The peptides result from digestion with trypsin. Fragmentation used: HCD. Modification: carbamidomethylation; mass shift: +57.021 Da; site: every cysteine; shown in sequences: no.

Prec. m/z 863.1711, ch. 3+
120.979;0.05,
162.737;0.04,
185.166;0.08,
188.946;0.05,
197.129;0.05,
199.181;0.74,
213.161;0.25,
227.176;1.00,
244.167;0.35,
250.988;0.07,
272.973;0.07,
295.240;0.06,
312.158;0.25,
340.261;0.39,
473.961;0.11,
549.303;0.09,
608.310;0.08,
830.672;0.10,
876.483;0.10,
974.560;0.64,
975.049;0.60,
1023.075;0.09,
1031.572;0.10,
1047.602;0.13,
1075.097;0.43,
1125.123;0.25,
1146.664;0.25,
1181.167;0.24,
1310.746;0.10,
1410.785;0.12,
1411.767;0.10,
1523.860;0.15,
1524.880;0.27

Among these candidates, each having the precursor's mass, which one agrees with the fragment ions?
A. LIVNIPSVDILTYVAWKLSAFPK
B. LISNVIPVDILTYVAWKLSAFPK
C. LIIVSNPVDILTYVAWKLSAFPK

C, namely LIIVSNPVDILTYVAWKLSAFPK. Matched fragment ions of the b and y series: 9 for A, 10 for B and 13 for C.

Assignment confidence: 99%
Fragment annotation:
internal IV-CO	185.166
internal PV	197.129
a2	199.181
internal IV	213.161
b2	227.176
y2	244.167
internal PVD	312.158
b3	340.261
y5	549.303
y15(2+)	876.483
y17(2+)	974.560
y18-NH3(2+)	1023.075
y18(2+)	1031.572
y9	1047.602
y19(2+)	1075.097
y10	1146.664
y21(2+)	1181.167
y12	1410.785
y13	1523.860